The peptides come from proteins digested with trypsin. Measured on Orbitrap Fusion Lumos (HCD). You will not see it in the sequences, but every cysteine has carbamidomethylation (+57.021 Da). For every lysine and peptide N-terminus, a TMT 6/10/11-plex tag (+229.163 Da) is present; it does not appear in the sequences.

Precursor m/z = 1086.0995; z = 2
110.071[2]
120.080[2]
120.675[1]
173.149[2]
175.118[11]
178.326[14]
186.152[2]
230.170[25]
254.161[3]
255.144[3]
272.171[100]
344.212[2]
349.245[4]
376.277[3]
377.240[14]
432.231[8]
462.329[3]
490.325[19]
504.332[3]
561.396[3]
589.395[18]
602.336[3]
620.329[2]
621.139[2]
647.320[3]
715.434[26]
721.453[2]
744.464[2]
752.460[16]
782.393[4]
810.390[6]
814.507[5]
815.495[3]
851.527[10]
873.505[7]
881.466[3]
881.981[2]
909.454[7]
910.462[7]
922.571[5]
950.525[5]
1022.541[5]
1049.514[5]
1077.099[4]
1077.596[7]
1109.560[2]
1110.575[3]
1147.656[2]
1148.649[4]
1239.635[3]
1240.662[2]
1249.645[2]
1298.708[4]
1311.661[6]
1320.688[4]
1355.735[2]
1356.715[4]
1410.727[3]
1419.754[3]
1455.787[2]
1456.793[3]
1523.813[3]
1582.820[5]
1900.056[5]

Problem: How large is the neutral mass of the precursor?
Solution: The expression (m/z − 1.00728) × 2 evaluates to 2170.184 Da.

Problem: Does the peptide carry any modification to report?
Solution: No modifications to list.

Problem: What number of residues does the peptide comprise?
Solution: It contains 14 residues.

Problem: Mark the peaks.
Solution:
175.118 y1
272.171 y2
744.464 y4
873.505 y5
1249.645 y8
1320.688 y9
1419.754 y10
1582.820 y11
377.240 b1
490.325 b2
589.395 b3
752.460 b4
851.527 b5
922.571 b6
1298.708 b9
1900.056 b12
950.525 b12++
254.161 y2-H2O
255.144 y2-NH3
1410.727 b10-NH3
349.245 a1
462.329 a2
561.396 a3
1077.099 precursor-H2O++
1077.596 precursor-NH3++
602.336 DEK internal
120.080 imm F
230.170 cleaved tag

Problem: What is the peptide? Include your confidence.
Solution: {"FLVYVANFDEKDPR": "99%"}
Looks chimeric with: SDQSYVISFVVPNQK (2+), giving y1 376.277, b2 432.231, b4 647.320, y4 715.434, b5 810.390, y5 814.507, b6 909.454, b7 1022.541